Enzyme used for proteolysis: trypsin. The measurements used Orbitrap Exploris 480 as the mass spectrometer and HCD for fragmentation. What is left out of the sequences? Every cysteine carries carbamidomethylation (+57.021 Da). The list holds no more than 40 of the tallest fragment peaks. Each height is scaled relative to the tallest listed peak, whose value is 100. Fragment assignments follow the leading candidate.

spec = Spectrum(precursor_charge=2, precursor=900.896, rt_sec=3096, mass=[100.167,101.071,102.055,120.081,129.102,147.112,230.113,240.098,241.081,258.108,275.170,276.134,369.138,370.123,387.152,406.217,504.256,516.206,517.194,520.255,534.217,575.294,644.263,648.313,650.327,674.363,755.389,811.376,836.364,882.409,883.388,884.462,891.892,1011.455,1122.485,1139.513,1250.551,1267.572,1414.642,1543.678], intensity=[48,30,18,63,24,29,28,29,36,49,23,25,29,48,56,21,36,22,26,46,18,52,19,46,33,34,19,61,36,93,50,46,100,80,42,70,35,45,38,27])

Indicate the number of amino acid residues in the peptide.
Length: 14 residues.

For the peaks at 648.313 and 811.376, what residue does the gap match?
A gap of 163.063 fits tyrosine (Y), residue mass 163.063.

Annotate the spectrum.
101.071,a1+
102.055,imm E
120.081,imm F
129.102,y1-H2O+
147.112,y1+
230.113,a2+
240.098,b2-H2O+
241.081,b2-NH3+
258.108,b2+
275.170,y2+
276.134,int(FQ)
369.138,b3-H2O+
370.123,b3-NH3+
387.152,b3+
516.206,b4-H2O+
517.194,b4-NH3+
520.255,y4+
534.217,b4+
644.263,b5-H2O+
648.313,y5+
811.376,y6+
882.409,y7+
891.892,precursor-H2O++
1011.455,y8+
1122.485,y9-NH3+
1139.513,y9+
1250.551,y10-NH3+
1267.572,y10+
1414.642,y11+
1543.678,y12+

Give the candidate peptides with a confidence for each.
QEEFQQEAYQNMQK, 99%

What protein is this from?
OmpH family outer membrane protein (DWX27_18275, A0AAQ0RRN4, Bacteroides intestinalis), residues 96 to 109.

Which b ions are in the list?
b2, b3 and b4.